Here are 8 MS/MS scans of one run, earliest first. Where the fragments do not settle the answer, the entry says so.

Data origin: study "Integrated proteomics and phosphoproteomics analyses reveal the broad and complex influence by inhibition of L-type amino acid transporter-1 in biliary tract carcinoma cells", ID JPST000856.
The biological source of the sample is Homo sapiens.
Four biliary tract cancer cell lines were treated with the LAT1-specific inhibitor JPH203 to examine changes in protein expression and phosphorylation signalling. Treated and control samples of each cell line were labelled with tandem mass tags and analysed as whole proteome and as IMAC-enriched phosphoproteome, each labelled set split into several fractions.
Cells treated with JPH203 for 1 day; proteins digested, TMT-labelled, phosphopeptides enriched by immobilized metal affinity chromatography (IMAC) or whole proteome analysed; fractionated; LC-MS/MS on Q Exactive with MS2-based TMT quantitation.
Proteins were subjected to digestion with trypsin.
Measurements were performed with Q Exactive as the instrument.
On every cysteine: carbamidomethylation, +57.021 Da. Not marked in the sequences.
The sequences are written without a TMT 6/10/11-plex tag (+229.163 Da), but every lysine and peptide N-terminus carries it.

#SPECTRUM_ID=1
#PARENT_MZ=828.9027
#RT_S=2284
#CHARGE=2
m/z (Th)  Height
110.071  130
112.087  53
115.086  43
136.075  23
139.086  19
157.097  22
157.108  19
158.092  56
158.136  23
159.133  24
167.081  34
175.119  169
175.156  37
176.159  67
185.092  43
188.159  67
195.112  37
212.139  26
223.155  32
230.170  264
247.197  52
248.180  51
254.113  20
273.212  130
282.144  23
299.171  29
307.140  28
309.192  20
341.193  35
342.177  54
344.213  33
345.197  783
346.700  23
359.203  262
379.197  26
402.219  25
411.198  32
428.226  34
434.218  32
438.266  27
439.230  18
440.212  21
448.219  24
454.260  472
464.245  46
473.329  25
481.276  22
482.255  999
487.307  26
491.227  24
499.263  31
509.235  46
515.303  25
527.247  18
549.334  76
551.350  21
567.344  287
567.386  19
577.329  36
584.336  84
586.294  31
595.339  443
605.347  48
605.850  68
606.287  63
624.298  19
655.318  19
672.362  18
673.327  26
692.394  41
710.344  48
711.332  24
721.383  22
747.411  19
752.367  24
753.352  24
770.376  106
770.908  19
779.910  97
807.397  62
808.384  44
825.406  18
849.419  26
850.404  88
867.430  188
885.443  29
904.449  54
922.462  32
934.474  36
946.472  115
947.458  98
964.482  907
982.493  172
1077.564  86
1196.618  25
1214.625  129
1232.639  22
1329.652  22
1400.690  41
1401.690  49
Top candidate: DHLPPPSSAS(ph)PSR
Confidence: 90%
Lower-ranked matches: DHLPPPSS(ph)ASPSR (5%)
Fragment ions for the leading candidate: 110.071 is imm(H); 112.087 is imm(R-NH3); 157.097 is int. PS-CO; 157.108 is y1-H2O; 158.092 is y1-NH3; 167.081 is int. PS-H2O; 175.119 is y1; 185.092 is int. PS; 195.112 is int. PP; 230.170 is cleaved tag; 282.144 is int. PPS; 341.193 is y3-H2O; 342.177 is y3-NH3; 345.197 is b1; 359.203 is y3; 379.197 is int. PPPS; 428.226 is y4-H3PO4; 434.218 is y9-H3PO4++; 440.212 is int. PPSSA; 454.260 is a2; 464.245 is b2-H2O; 482.255 is b2; 499.263 is y5-H3PO4; 567.344 is a3; 577.329 is b3-H2O; 586.294 is y6-H3PO4; 595.339 is b3; 673.327 is y7-H3PO4; 692.394 is b4; 770.376 is y8-H3PO4; 779.910 is parent-H3PO4++; 867.430 is y9-H3PO4; 964.482 is y10-H3PO4; 1077.564 is y11-H3PO4; 1214.625 is y12-H3PO4

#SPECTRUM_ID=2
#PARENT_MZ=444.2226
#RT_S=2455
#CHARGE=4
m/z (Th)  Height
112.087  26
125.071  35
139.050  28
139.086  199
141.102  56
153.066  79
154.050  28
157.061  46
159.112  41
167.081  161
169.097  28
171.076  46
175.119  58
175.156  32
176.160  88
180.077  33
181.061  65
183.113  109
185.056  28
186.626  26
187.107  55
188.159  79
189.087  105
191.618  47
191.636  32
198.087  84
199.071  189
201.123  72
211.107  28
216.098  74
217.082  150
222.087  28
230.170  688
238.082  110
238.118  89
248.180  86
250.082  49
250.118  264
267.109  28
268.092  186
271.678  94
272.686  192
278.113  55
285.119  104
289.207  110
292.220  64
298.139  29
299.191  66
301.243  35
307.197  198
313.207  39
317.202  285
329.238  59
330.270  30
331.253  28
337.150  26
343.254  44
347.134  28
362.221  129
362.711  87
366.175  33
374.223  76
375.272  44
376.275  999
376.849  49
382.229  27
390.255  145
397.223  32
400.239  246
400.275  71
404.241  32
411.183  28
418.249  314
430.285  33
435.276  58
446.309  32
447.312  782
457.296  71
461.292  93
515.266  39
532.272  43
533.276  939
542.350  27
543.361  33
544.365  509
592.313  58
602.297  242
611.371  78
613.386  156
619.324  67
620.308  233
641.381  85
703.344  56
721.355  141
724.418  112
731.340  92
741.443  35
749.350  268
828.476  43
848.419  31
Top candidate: STDSEVSQS(ph)PAK
Confidence: 98%
Fragment ions: 141.102 is int. PA-CO; 159.112 is int. VS-CO; 169.097 is int. PA; 187.107 is int. VS; 189.087 is int. TD-CO; 198.087 is int. SQ-H2O; 199.071 is int. TD-H2O; 216.098 is int. SQ; 217.082 is int. TD; 230.170 is cleaved tag; 272.686 is y3++; 289.207 is a1; 307.197 is y4-H3PO4++; 317.202 is b1; 376.275 is y1; 390.255 is a2; 400.239 is b2-H2O; 418.249 is b2; 430.285 is y2-NH3; 447.312 is y2; 515.266 is b3-H2O; 533.276 is b3; 544.365 is y3; 592.313 is a4; 602.297 is b4-H2O; 613.386 is y4-H3PO4; 620.308 is b4; 721.355 is a5; 731.340 is b5-H2O; 741.443 is y5-H3PO4; 749.350 is b5; 828.476 is y6-H3PO4; 848.419 is b6

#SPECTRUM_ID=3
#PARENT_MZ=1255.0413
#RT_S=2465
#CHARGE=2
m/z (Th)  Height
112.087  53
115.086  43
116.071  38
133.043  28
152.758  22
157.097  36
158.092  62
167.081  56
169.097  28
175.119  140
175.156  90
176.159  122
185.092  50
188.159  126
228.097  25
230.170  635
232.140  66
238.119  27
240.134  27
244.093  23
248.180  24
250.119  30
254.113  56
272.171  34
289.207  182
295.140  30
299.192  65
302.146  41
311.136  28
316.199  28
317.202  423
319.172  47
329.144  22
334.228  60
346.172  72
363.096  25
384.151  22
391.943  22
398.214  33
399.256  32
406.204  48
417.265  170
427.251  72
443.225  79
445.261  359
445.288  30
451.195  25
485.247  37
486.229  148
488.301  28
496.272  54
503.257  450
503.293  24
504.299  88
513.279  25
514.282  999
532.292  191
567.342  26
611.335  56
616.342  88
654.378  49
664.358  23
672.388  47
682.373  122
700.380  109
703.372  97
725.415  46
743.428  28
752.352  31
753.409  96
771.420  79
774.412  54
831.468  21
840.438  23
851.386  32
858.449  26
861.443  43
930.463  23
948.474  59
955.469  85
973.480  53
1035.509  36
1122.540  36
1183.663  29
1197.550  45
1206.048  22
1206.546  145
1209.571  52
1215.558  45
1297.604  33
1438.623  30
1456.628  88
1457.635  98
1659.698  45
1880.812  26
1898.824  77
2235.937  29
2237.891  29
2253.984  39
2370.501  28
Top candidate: SQSPAASDCS(ph)SSSSSASLPSSGR
Confidence: 90%
Lower-ranked matches: SQSPAAS(ph)DCSSSSSSASLPSSGR (5%)
Fragment ions for the leading candidate: 112.087 is imm(R-NH3); 133.043 is imm(C(cam)); 157.097 is int. SP-CO; 158.092 is y1-NH3; 167.081 is int. SP-H2O; 169.097 is int. PA; 175.119 is y1; 185.092 is int. SP; 230.170 is cleaved tag; 232.140 is y2; 240.134 is int. PAA; 289.207 is a1; 302.146 is y3-NH3; 317.202 is b1; 319.172 is y3; 329.144 is int. PSSG; 363.096 is int. SDC; 406.204 is y4; 417.265 is a2; 427.251 is b2-H2O; 445.261 is b2; 485.247 is y5-H2O; 486.229 is y5-NH3; 503.257 is y5; 504.299 is a3; 514.282 is b3-H2O; 532.292 is b3; 611.335 is b4-H2O; 616.342 is y6; 672.388 is a5; 682.373 is b5-H2O; 700.380 is b5; 703.372 is y7; 743.428 is a6; 753.409 is b6-H2O; 771.420 is b6; 774.412 is y8; 840.438 is b7-H2O; 858.449 is b7; 861.443 is y9; 930.463 is y10-H2O; 948.474 is y10; 955.469 is b8-H2O; 973.480 is b8; 1035.509 is y11; 1122.540 is y12; 1206.048 is parent-H3PO4++; 1209.571 is y13; 1438.623 is y15-H3PO4

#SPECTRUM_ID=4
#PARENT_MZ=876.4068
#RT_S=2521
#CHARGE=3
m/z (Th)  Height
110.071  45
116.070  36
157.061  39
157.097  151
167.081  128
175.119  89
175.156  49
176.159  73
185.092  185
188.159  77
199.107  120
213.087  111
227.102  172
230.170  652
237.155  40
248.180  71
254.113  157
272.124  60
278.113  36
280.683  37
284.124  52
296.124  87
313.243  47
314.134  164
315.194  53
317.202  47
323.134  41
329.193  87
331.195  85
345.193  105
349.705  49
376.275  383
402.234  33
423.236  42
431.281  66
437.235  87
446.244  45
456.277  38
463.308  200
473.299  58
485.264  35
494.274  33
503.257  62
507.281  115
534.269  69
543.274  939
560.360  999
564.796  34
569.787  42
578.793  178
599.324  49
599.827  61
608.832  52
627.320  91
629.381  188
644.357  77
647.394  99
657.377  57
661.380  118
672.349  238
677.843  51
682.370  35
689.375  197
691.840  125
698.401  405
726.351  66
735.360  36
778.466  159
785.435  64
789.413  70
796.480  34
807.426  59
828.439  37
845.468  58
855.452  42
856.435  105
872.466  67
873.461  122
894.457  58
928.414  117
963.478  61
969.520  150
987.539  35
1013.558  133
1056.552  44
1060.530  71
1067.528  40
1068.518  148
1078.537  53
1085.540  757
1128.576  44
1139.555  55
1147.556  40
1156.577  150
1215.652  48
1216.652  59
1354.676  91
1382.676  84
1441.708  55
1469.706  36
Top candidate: SRSEPSPDAPES(ph)PSSCSPSK
Confidence: 75%
Lower-ranked matches: SRSEPSPDAPESPS(ph)SCSPSK (20%)
Fragment ions for the leading candidate: 157.097 is int. PS-CO; 167.081 is int. PS-H2O; 185.092 is int. PS; 199.107 is int. EP-CO; 213.087 is int. PD; 227.102 is int. EP; 230.170 is cleaved tag; 237.155 is b2++; 254.113 is int. PSS-H2O; 272.124 is int. PSS; 280.683 is y3++; 284.124 is int. PDA; 296.124 is int. SEP-H2O; 314.134 is int. SEP; 315.194 is y4-H2O++; 317.202 is b1; 345.193 is b4++; 376.275 is y1; 437.235 is b6++; 456.277 is b2-NH3; 463.308 is y2; 473.299 is b2; 534.269 is b8-H2O++; 543.274 is b8++; 560.360 is y3; 569.787 is b9-H2O++; 578.793 is b9++; 627.320 is b10++; 629.381 is y4-H2O; 647.394 is y4; 661.380 is a4; 672.349 is b4-NH3; 689.375 is b4; 691.840 is b11++; 726.351 is b12-H3PO4++; 789.413 is y5-H2O; 807.426 is y5; 845.468 is a6; 855.452 is b6-H2O; 856.435 is b6-NH3; 873.461 is b6; 894.457 is y6; 963.478 is y7-H2O; 1060.530 is y8-H2O; 1067.528 is b8-H2O; 1068.518 is b8-NH3; 1078.537 is y8; 1085.540 is b8; 1128.576 is a9; 1139.555 is b9-NH3; 1147.556 is y9-H3PO4; 1156.577 is b9; 1354.676 is a11; 1382.676 is b11

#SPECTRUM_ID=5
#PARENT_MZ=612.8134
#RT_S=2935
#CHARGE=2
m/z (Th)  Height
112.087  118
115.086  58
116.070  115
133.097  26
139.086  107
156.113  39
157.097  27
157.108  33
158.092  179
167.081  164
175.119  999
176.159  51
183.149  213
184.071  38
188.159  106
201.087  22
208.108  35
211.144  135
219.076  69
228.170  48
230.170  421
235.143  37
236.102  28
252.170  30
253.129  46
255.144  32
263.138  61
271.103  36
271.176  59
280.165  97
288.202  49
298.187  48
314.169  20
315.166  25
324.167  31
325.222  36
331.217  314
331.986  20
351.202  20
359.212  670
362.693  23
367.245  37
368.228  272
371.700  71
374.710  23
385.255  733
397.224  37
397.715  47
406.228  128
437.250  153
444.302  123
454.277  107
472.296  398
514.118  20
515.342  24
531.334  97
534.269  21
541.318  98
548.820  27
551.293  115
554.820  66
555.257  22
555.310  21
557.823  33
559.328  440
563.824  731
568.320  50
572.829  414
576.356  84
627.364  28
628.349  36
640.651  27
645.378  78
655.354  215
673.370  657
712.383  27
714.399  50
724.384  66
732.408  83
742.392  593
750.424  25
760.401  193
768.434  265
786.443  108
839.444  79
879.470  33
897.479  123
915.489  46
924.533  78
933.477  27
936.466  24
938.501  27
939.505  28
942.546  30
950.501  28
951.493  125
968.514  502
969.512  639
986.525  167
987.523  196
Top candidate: ELSNS(ph)PLR
Confidence: 99%
Fragment ions: 112.087 is imm(R-NH3); 157.108 is y1-H2O; 158.092 is y1-NH3; 175.119 is y1; 183.149 is int. PL-CO; 211.144 is int. PL; 230.170 is cleaved tag; 271.176 is y2-NH3; 288.202 is y2; 315.166 is int. LSN; 331.217 is a1; 359.212 is b1; 367.245 is y3-H2O; 368.228 is y3-NH3; 385.255 is y3; 444.302 is a2; 454.277 is y4-H3PO4; 472.296 is b2; 531.334 is a3; 541.318 is b3-H2O; 559.328 is b3; 563.824 is parent-H3PO4++; 568.320 is y5-H3PO4; 645.378 is a4; 655.354 is b4-H2O; 673.370 is b4; 742.392 is b5-H3PO4; 768.434 is y7-H3PO4; 839.444 is b6-H3PO4

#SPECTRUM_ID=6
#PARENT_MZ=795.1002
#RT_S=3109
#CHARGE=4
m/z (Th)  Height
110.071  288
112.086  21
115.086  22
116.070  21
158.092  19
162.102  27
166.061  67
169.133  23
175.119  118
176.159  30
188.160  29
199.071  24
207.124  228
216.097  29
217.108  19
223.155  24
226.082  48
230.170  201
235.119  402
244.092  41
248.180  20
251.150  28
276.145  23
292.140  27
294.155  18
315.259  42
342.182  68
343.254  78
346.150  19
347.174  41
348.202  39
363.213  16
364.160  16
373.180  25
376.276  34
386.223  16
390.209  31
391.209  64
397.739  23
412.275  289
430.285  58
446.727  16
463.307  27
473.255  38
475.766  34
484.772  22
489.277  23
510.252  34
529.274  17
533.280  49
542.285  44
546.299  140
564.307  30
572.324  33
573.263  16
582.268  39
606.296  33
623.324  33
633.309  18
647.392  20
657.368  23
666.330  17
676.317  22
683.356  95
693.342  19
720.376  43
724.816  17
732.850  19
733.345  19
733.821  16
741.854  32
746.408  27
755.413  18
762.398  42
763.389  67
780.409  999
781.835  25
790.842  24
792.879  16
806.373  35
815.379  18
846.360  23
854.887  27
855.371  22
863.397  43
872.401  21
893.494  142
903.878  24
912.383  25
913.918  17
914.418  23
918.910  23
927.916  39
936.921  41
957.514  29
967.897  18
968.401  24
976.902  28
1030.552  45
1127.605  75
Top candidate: LS(ph)PERSSDSES(ph)NENEPHLPHGVSQR
Confidence: 55%
Lower-ranked matches: LS(ph)PERSSDS(ph)ESNENEPHLPHGVSQR (30%); LS(ph)PERS(ph)SDSESNENEPHLPHGVSQR (5%); LS(ph)PERSS(ph)DSESNENEPHLPHGVSQR (5%)
Fragment ions for the leading candidate: 110.071 is imm(H); 112.086 is imm(R-NH3); 158.092 is y1-NH3; 175.119 is y1; 207.124 is int. PH-CO; 216.097 is int. SQ; 223.155 is int. HL-CO; 226.082 is int. NE-H2O; 230.170 is cleaved tag; 235.119 is int. PH; 244.092 is int. NE; 251.150 is int. HL; 292.140 is int. PHG; 294.155 is int. HGV; 315.259 is a1; 342.182 is y6++; 343.254 is b1; 346.150 is int. EPH-H2O; 348.202 is int. PHL; 364.160 is int. EPH; 373.180 is y3-NH3; 390.209 is y3; 391.209 is int. PHGV; 397.739 is b5-H3PO4++; 412.275 is b2-H3PO4; 446.727 is b5++; 484.772 is b7-H3PO4++; 489.277 is y4; 510.252 is b2; 529.274 is y5-NH3; 542.285 is b8-H3PO4++; 546.299 is y5; 564.307 is y10++; 582.268 is b8-H2O++; 606.296 is int. PHGVSQ; 666.330 is y6-NH3; 683.356 is y6; 733.821 is b11-H3PO4++; 741.854 is y13-NH3++; 762.398 is y7-H2O; 763.389 is y7-NH3; 780.409 is y7; 790.842 is parent-NH3++++; 893.494 is y8; 912.383 is b14-H3PO4++; 976.902 is b15-H3PO4++; 1030.552 is y9; 1127.605 is y10

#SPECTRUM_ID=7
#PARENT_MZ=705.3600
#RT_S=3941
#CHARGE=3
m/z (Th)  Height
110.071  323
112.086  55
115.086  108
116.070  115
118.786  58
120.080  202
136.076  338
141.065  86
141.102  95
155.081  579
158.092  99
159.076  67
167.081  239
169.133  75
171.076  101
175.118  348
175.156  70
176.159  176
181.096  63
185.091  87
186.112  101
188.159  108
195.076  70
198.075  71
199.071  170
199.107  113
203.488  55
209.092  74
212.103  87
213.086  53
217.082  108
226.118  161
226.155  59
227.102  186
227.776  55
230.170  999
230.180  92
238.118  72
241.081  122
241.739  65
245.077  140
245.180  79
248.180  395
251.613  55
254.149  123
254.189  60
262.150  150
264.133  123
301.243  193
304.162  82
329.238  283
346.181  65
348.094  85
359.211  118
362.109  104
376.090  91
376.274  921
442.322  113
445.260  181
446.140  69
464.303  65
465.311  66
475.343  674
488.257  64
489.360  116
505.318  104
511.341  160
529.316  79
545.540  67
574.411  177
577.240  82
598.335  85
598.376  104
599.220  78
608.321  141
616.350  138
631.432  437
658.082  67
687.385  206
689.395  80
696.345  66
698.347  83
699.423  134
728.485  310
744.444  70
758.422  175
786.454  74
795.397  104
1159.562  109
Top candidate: VLS(ph)STSEEDEPGVVK
Confidence: 75%
Lower-ranked matches: VLSS(ph)TSEEDEPGVVK (15%)
Fragment ions for the leading candidate: 230.170 is cleaved tag; 254.149 is int. PGV; 301.243 is a1; 329.238 is b1; 376.274 is y1; 442.322 is b2; 475.343 is y2; 511.341 is b3-H3PO4; 574.411 is y3; 598.376 is b4-H3PO4; 631.432 is y4; 696.345 is b4; 699.423 is b5-H3PO4; 728.485 is y5; 786.454 is b6-H3PO4; 1159.562 is b9-H3PO4

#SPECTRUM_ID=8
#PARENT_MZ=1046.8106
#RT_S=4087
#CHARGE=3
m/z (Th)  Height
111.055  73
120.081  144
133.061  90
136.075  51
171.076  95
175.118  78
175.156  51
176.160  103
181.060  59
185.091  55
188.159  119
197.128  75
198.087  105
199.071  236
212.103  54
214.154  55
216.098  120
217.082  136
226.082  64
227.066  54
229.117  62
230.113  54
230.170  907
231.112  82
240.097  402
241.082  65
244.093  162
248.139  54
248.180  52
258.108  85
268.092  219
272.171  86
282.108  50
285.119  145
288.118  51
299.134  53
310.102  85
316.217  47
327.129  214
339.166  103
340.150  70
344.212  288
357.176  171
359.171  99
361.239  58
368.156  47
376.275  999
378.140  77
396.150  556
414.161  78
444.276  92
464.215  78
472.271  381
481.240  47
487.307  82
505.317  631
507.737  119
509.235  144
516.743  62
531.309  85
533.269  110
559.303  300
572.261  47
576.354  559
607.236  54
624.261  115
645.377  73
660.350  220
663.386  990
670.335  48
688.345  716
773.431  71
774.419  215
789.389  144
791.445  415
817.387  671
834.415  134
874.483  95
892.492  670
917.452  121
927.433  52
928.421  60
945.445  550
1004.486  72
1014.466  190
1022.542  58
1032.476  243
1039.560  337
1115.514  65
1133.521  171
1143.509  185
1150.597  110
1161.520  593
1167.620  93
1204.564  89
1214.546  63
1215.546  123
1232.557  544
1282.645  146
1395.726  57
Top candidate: NQSEEQSEASS(ph)EQLDQFTQSAEK
Confidence: 75%
Lower-ranked matches: NQSEEQSEAS(ph)SEQLDQFTQSAEK (20%)
Fragment ions for the leading candidate: 120.081 is imm(F); 198.087 is int. QS-H2O; 199.071 is int. SE-H2O; 212.103 is int. TQ-H2O; 216.098 is int. QS; 217.082 is int. SE; 229.117 is int. LD; 230.113 is int. TQ; 230.170 is cleaved tag; 240.097 is int. EQ-H2O; 244.093 is int. DQ; 258.108 is int. EQ; 288.118 is int. SEA; 316.217 is a1; 344.212 is b1; 357.176 is int. QLD; 376.275 is y1; 444.276 is a2; 464.215 is int. FTQS; 472.271 is b2; 487.307 is y2-H2O; 505.317 is y2; 531.309 is a3; 559.303 is b3; 576.354 is y3; 645.377 is y4-H2O; 660.350 is a4; 663.386 is y4; 670.335 is b4-H2O; 688.345 is b4; 773.431 is y5-H2O; 774.419 is y5-NH3; 789.389 is a5; 791.445 is y5; 817.387 is b5; 874.483 is y6-H2O; 892.492 is y6; 917.452 is a6; 927.433 is b6-H2O; 928.421 is b6-NH3; 945.445 is b6; 1004.486 is a7; 1014.466 is b7-H2O; 1022.542 is y7-NH3; 1032.476 is b7; 1039.560 is y7; 1133.521 is a8; 1143.509 is b8-H2O; 1150.597 is y8-NH3; 1161.520 is b8; 1167.620 is y8; 1204.564 is a9; 1214.546 is b9-H2O; 1232.557 is b9; 1282.645 is y9; 1395.726 is y10